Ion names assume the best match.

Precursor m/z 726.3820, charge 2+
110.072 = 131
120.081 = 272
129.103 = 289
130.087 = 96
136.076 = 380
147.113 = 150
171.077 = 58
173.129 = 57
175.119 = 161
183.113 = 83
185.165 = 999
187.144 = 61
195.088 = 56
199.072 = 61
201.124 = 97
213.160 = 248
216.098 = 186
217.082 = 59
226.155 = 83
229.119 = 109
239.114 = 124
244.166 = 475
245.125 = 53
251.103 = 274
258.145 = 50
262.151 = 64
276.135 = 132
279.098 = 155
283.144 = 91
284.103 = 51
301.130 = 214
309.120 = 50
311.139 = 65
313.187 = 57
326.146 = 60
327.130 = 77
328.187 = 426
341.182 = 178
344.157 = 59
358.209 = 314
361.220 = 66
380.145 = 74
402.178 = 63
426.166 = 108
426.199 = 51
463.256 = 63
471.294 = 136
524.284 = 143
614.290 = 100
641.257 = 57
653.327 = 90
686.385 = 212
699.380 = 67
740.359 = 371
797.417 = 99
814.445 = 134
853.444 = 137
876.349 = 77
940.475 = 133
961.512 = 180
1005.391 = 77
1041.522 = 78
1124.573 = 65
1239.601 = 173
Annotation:
147.113  y1 +K
244.166  y2 +P
358.209  y3 +N
471.294  y4 +I
686.385  y6 +SQ
814.445  y7 +Q
961.512  y8 +F
1124.573  y9 +Y
1239.601  y10 +D
213.160  b2 +VI
328.187  b3 +D
129.103  y1-H2O
130.087  y1-NH3
226.155  y2-H2O
341.182  y3-NH3
797.417  y7-NH3
185.165  a2
201.124  int. ID-CO
216.098  int. QS
229.119  int. ID
251.103  int. DY-CO
276.135  int. FQ
279.098  int. DY
283.144  int. YF-CO
311.139  int. YF
326.146  int. QSQ-H2O
344.157  int. QSQ
426.166  int. DYF
120.081  Imm-F
136.076  Imm-Y
Best match: VIDYFQSQINPK
ID confidence: 99%
Close rivals: none
Mods: none
Elemental formula: C67H102N16O20
Monoisotopic mass: 1450.7456 Da
Error: +2.6 ppm
Intensity explained: 67%
Bonds covered: 9 of 11
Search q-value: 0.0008
Protein's organism: Mus musculus
Neutral mass: 1450.749 Da

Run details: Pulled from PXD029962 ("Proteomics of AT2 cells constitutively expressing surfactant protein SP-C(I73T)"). The biological source of the sample is Mus musculus. Conditions of this sample: strain: C57BL/6J; material: isolated lung alveolar type 2 cells; genotype: Sftpc I73T knock-in with Emc3 deletion in AT2 cells (I73T/CreERT;Emc3 flox/flox). Proteins were cut into peptides with trypsin. Acquisition details: instrument Q Exactive HF, fragmentation HCD.